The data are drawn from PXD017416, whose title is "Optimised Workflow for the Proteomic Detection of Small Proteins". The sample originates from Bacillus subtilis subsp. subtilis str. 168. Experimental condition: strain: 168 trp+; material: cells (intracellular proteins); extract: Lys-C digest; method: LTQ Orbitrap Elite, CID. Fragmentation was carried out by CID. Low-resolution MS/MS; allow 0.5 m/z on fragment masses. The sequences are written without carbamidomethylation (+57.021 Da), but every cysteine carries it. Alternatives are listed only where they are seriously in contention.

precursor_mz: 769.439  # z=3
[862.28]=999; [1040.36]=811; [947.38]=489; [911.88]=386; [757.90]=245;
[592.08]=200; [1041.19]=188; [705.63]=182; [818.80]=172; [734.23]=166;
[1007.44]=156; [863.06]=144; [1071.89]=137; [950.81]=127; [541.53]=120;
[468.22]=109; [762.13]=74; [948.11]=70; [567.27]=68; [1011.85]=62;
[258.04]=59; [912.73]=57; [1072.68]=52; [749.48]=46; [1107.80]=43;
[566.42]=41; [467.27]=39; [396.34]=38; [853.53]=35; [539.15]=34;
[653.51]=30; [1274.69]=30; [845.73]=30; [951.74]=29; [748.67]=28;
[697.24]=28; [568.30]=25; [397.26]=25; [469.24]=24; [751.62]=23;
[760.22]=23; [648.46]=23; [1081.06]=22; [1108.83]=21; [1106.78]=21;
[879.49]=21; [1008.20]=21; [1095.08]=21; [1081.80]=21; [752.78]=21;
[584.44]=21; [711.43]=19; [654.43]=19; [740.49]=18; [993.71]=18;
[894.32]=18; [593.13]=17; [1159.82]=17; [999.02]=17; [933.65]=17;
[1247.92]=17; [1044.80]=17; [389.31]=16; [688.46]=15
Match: QVGEAVSILNLTPRAASPIIEK (confidence 99%)
Explained intensity: 71% | Protein: Large ribosomal subunit protein uL22 (rplV, P42060) | Residues: 28-49 | Protein's organism: Bacillus subtilis | Measured neutral mass: 2305.295 Da | Stretches of unproven order: Q1-V2, P13-K22
Fragment ions:
1081.80: y10
541.53: y10²⁺
592.08: y11²⁺
648.46: y12²⁺
705.63: y13²⁺
762.13: y14²⁺
818.80: y15²⁺
862.28: y16²⁺
911.88: y17²⁺
947.38: y18²⁺
1011.85: y19²⁺
1040.36: y20²⁺
584.44: b6
467.27: b5-H2O
468.22: b5-NH3
566.42: b6-H2O
567.27: b6-NH3
879.49: b9-H2O
950.81: b19-H2O²⁺
1071.89: b21-H2O²⁺
1007.44: b20-H2O²⁺ or b20-NH3²⁺
469.24: b5-NH3 M+1
568.30: b6-NH3 M+1